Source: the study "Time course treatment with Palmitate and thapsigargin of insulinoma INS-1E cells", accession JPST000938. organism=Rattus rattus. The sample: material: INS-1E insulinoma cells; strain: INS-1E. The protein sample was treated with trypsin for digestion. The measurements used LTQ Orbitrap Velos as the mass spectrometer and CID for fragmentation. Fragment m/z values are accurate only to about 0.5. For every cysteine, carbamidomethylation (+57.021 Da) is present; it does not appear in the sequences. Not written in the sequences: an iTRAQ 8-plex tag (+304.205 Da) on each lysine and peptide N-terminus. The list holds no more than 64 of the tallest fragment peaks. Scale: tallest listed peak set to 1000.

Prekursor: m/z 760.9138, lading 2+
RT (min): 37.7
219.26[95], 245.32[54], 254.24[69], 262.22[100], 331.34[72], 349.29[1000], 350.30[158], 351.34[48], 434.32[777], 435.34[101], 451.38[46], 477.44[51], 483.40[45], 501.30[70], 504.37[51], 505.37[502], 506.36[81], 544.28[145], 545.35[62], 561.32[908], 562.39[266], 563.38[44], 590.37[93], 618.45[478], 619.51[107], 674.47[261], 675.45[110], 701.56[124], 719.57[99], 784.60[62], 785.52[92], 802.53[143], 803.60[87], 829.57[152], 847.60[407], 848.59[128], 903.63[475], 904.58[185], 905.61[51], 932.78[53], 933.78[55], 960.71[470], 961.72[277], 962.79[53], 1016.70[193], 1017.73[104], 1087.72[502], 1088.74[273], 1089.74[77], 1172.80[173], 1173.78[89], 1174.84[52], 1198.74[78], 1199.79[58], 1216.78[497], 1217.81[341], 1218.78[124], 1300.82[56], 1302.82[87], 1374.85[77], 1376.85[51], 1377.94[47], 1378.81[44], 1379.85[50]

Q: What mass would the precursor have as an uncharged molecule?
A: 1519.813 Da, found by subtracting 1.00728 from the m/z and multiplying the difference by 2.

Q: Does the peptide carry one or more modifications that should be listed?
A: Nope.

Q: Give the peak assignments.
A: 245.32: y2-17; 262.22: y2; 331.34: y3-18; 349.29: y3; 350.30: y3 13C; 434.32: b1; 435.34: b1 13C; 477.44: a2; 505.37: b2; 506.36: b2 13C; 544.28: y5-17 or y10(2+); 561.32: y5; 562.39: y5 13C; 590.37: a3; 618.45: b3; 619.51: b3 13C; 674.47: y6; 675.45: y6 13C; 701.56: b4-18; 719.57: b4; 784.60: y7-18; 785.52: y7-17; 802.53: y7; 803.60: y7 13C; 829.57: b5-18; 847.60: b5; 848.59: b5 13C; 903.63: y8; 904.58: y8 13C; 960.71: b6; 961.72: b6 13C; 1016.70: y9; 1017.73: y9 13C; 1087.72: y10; 1088.74: y10 13C; 1172.80: b8; 1173.78: b8 13C

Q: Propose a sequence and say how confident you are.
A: EALTQIPDSSR
How sure: confident, 99%

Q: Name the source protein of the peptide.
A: Nucleoporin 160 (Nup160, D3ZBL6, Rattus norvegicus), residues 989 to 999.

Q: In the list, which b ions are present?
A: b1, b2, b3, b4, b5, b6 and b8.